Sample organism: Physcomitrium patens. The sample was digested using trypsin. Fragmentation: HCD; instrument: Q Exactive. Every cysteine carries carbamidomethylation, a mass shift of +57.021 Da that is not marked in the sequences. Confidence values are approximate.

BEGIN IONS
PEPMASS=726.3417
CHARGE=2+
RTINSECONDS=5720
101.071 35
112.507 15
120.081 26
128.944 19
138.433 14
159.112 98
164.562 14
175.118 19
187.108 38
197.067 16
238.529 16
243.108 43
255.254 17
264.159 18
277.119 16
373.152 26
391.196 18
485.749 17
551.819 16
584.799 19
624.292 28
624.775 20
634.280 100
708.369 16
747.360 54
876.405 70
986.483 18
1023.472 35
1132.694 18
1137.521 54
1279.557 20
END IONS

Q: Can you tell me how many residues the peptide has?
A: It has 13 residues.

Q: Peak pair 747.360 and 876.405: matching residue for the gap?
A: With a residue mass of 129.043, glutamate (E) matches the gap of 129.045.

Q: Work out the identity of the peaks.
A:
634.280: y_6
159.112: a_2
876.405: y_8
1137.521: y_10
747.360: y_7
243.108: int. QN
187.108: b_2
101.071: imm Q
1023.472: y_9
624.292: y_11-H2O++
120.081: imm F
624.775: y_11-NH3++
175.118: y_1
391.196: y_3
277.119: int. FE

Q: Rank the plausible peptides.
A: SVQNFEIGGESER
Posterior probability: 99%
Could also be: none in contention

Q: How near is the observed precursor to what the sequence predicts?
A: Calculated m/z 726.3417 implies an error of 0.0 ppm.

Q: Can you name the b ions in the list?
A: b2.